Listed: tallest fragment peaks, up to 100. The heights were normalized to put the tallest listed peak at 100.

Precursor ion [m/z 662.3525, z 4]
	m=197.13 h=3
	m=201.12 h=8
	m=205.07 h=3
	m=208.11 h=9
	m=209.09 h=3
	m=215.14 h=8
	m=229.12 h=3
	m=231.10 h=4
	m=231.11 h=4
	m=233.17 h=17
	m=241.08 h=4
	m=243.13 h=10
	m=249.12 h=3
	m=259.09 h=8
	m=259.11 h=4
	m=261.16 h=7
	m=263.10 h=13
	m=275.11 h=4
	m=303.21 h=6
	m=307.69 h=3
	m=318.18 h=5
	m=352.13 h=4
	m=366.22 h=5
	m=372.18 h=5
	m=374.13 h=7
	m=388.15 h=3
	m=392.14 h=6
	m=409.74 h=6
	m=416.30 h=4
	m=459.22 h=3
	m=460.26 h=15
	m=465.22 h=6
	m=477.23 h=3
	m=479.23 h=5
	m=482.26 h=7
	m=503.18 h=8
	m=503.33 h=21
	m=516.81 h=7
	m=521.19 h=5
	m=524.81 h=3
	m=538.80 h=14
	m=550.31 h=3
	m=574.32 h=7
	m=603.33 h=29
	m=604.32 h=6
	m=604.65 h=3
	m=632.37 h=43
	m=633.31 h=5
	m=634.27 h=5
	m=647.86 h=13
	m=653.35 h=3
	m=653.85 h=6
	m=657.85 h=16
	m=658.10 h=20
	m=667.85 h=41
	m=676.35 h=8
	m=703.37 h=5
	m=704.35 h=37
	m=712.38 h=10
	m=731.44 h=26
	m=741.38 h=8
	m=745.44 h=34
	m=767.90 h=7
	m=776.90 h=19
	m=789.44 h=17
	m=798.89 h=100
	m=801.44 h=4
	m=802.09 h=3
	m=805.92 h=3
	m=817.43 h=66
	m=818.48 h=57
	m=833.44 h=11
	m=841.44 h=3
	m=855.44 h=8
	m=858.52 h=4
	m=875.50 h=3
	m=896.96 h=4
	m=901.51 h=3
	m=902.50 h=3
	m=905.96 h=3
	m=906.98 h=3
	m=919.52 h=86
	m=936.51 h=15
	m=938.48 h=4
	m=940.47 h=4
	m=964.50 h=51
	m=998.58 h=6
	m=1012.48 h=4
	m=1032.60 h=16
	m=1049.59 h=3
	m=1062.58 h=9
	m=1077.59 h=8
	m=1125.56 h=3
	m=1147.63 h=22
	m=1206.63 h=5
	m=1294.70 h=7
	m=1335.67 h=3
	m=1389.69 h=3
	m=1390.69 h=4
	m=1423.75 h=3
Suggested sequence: QPGGRPGALFLEEFDITSVESLKR
ID confidence: 99%
Other possibilities: none in contention
Formula: C118H188N32O37 | Calculated mass: 2645.3813 Da | Backbone bonds with an ion: 14 of 23 | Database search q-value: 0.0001 | Precursor neutral mass: 2645.381 Da | Residues the ladder does not order: Q1-L9, K23-R24
Annotated peaks:
  303.21 y2
  416.30 y3
  503.33 y4
  632.37 y5
  731.44 y6
  366.22 y6^2+
  818.48 y7
  409.74 y7^2+
  919.52 y8
  460.26 y8^2+
  1032.60 y9
  516.81 y9^2+
  1147.63 y10
  574.32 y10^2+
  1294.70 y11
  647.86 y11^2+
  1423.75 y12
  712.38 y12^2+
  776.90 y13^2+
  833.44 y14^2+
  906.98 y15^2+
  307.69 y5-H2O^2+
  801.44 y7-NH3
  901.51 y8-H2O
  902.50 y8-NH3
  767.90 y13-H2O^2+
  208.11 b2-H2O
  209.09 b2-NH3
  479.23 b5-NH3
  633.31 b7-NH3
  703.37 b8-H2O
  704.35 b8-NH3
  817.43 b9-NH3
  964.50 b10-NH3
  482.26 b10-H2O^2+
  1077.59 b11-NH3
  538.80 b11-H2O^2+
  1206.63 b12-NH3
  603.33 b12-H2O^2+
  1335.67 b13-NH3
  667.85 b13-H2O^2+
  741.38 b14-H2O^2+
  798.89 b15-H2O^2+
  855.44 b16-H2O^2+
  905.96 b17-H2O^2+
  657.85 precursor-H2O^4+
  658.10 precursor-NH3^4+
  197.13 IT-H2O internal
  201.12 SL internal
  215.14 IT internal
  229.12 DI internal
  231.10 EE-CO internal
  233.17 LF-CO internal
  241.08 EE-H2O internal
  243.13 LE internal
  259.09 EE internal
  261.16 LF internal
  263.10 FD internal
  372.18 LEE internal
  374.13 EFD-H2O internal
  392.14 EFD internal
  477.23 FDIT internal
  521.19 EEFD internal

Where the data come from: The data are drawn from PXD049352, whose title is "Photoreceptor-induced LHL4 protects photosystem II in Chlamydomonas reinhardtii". The sample analysed here came from Chlamydomonas reinhardtii. The peptides result from digestion with trypsin. MS/MS acquired on Orbitrap Exploris 480.